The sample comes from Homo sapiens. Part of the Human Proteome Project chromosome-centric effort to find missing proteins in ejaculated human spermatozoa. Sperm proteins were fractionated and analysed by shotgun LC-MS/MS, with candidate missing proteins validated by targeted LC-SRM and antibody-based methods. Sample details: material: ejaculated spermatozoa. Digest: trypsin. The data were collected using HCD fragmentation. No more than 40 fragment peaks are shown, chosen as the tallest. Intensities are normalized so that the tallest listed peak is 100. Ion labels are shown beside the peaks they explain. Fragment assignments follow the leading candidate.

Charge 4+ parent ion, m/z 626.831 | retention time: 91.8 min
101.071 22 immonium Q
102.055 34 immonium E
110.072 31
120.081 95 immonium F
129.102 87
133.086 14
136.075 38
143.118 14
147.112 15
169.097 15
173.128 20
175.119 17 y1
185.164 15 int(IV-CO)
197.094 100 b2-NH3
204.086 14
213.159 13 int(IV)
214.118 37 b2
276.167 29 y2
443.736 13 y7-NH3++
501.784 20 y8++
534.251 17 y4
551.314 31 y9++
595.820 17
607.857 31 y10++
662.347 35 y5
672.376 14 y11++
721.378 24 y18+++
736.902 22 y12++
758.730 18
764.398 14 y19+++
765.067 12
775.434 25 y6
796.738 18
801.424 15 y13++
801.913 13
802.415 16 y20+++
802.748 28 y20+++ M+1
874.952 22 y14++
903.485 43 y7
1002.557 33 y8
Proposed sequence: VNEGEKVFEEEIVVQIKEETR (0.90)
Mods: none | Chemical formula: C109H178N28O39 | Share of listed intensity explained: 70% | Taxon: Homo sapiens | Neutral mass: 2503.295 Da